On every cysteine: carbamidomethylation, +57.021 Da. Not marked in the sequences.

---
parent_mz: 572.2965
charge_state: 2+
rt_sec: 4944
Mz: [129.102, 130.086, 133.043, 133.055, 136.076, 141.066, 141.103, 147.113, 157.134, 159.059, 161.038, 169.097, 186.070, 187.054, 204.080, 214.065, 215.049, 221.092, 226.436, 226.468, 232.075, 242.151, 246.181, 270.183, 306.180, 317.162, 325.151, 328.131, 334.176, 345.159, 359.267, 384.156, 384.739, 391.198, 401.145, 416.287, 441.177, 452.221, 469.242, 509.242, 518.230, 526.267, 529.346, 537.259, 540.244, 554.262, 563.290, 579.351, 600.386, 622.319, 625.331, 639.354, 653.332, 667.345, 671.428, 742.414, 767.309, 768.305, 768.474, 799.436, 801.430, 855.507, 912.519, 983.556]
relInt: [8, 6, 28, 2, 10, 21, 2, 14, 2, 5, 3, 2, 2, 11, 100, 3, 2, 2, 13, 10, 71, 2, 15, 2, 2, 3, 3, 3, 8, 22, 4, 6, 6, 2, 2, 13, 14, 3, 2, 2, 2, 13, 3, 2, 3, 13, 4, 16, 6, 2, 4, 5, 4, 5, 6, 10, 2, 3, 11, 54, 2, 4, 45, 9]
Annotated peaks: [(147.113, "y1"), (246.181, "y2"), (359.267, "y3"), (416.287, "y4"), (579.351, "y5"), (742.414, "y6"), (799.436, "y7"), (912.519, "y8"), (983.556, "y9"), (232.075, "b2"), (345.159, "b3"), (129.102, "y1-18"), (130.086, "y1-17"), (214.065, "b2-18"), (133.043, "a1"), (204.080, "a2"), (317.162, "a3"), (563.290, "prec-18(2+)"), (221.092, "int(GY)"), (242.151, "int(ALG)"), (270.183, "int(GIV)"), (334.176, "int(LGY)"), (384.156, "int(GYY)"), (441.177, "int(GYYG)"), (136.076, "imm Y")]
Call: CALGYYGIVK - near certain, 99%
Elemental formula: C53H82N12O14S
Calculated mass: 1142.5794 Da
Share of listed intensity explained: 71%
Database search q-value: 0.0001
Precursor neutral mass: 1142.578 Da
Residues whose order the peaks leave open: none

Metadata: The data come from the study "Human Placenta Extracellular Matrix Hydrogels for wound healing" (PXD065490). In terms of species, the sample is from Homo sapiens. Sample conditions: material: decellularized placental extracellular matrix. For digestion, trypsin was used. Spectra were acquired on Orbitrap Exploris 480.